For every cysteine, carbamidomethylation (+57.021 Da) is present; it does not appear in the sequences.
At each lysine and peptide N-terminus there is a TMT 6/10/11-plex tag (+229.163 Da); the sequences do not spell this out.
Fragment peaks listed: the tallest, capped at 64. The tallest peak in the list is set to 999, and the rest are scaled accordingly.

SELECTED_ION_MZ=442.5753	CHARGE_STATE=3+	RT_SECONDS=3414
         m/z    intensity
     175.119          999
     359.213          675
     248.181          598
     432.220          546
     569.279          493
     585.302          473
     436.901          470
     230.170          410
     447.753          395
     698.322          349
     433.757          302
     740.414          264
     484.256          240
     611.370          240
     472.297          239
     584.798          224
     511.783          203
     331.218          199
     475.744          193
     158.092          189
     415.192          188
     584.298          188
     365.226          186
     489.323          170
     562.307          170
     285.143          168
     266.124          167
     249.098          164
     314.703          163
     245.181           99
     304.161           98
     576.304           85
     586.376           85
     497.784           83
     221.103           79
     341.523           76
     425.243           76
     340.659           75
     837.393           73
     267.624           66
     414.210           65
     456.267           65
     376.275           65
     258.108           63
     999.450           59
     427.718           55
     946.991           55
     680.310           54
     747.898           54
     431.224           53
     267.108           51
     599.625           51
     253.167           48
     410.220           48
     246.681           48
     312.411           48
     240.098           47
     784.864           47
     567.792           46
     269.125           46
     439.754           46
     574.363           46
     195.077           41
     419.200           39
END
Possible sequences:
- ELREHQER	99%
Mods: only the fixed ones
Elemental formula: C52[13C]4H93N18[15N]O18
Precursor mass error: -0.7 ppm
Explained intensity: 68%
Bond coverage: 7 of 7
Source protein: Nucleoprotein TPR (TPR, P12270)
Location: 1616-1623
Labelled peaks:
158.092: y1-NH3
175.119: y1
230.170: intact tag
240.098: int. QE-H2O
249.098: int. EH-H2O
258.108: int. QE
266.124: int. HQ
267.108: int. EH
285.143: y4++
304.161: y2
314.703: b3++
331.218: a1
340.659: y5-H2O++
359.213: b1
414.210: y3-H2O
415.192: y3-NH3
419.200: y6-NH3++
427.718: y6++
432.220: y3
436.901: parent-NH3+++
447.753: b5++
472.297: b2
475.744: y7-NH3++
484.256: y7++
511.783: b6++
567.792: b7-NH3++
569.279: y4
576.304: b7++
611.370: b3-NH3
680.310: y5-H2O
698.322: y5
740.414: b4-NH3
837.393: y6-NH3

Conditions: Sampled organism(s): Homo sapiens. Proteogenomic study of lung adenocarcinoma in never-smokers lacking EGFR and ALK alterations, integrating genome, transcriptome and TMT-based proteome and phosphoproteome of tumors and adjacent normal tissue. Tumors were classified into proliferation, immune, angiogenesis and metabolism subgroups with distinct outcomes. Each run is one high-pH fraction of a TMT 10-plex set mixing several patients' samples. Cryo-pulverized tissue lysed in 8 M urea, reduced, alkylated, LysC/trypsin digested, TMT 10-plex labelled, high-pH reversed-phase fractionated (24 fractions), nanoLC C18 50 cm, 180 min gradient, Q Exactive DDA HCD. Sample conditions: material: lung tissue; clinical group: never-smoker lung adenocarcinoma without EGFR or ALK alteration; extract: tryptic peptides, high-pH reversed-phase fraction, global proteome; fraction: 11. enzyme=trypsin. Spectra were acquired by HCD fragmentation; the instrument was Q Exactive.